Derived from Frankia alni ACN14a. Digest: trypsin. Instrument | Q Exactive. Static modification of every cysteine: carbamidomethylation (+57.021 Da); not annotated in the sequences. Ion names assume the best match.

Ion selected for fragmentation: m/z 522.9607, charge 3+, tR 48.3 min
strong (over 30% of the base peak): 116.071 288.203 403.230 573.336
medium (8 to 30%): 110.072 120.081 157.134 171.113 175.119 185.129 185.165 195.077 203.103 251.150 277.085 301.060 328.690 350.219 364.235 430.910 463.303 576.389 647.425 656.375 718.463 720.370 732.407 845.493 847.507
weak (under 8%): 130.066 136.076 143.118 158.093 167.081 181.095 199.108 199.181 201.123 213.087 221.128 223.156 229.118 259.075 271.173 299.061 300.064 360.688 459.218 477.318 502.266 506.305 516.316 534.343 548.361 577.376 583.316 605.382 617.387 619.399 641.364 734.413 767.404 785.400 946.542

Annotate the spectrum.
110.072	imm. H
143.118	internal GI-CO
157.134	internal LA-CO
158.093	y1-NH3
171.113	internal GI
175.119	y1
185.129	internal LA
185.165	a2
201.123	internal ID-CO
223.156	internal LH-CO
229.118	internal ID
251.150	internal LH
259.075	internal EM[Oxidation]-H2O
277.085	internal EM[Oxidation]
288.203	y2
328.690	y6-CH4SO 2+
350.219	b3
360.688	y6 2+
364.235	internal LHL
403.230	y3
463.303	b4
477.318	internal LHLL
516.316	y4
573.336	y5
576.389	b5
647.425	b6
656.375	y6-CH4SO
718.463	b7
720.370	y6
847.507	b8

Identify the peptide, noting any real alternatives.
VLHLLAAEM[Oxidation]GIDLR - high